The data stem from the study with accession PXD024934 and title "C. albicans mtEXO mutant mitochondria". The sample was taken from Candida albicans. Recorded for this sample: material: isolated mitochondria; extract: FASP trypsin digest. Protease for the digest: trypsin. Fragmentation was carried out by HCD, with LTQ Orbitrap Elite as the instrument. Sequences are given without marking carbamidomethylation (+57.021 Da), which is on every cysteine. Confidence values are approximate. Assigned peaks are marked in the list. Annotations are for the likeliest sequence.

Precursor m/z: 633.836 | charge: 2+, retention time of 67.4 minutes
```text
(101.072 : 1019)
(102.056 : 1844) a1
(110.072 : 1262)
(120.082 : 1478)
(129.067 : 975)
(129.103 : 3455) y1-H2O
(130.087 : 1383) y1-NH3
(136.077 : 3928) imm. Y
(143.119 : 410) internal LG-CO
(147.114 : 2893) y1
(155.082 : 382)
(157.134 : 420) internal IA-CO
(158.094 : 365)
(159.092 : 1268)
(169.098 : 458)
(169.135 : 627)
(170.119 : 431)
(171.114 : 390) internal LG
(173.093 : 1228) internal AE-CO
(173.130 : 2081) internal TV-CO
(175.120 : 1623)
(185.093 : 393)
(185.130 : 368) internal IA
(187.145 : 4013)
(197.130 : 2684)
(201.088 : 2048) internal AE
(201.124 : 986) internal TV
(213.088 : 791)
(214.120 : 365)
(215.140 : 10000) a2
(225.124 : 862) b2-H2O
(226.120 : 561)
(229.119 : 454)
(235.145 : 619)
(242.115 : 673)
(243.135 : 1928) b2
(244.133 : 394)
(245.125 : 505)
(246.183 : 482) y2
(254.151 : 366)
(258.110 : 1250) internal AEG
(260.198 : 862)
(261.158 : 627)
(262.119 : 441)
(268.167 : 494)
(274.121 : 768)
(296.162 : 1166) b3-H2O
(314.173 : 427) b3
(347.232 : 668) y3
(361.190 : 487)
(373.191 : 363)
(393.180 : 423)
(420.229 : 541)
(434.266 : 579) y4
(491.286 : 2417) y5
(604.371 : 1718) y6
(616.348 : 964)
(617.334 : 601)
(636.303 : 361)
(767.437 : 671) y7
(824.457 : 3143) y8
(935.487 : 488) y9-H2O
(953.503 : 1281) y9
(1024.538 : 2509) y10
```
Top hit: EIAEGYLGSTVK - very high, 99%
Modified residues: none
Chemical formula: C56H91N13O20
Intensity explained: 64%
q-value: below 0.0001
Organism: Candida albicans
Precursor neutral mass: 1265.657 Da
Order taken from the database: E1-I2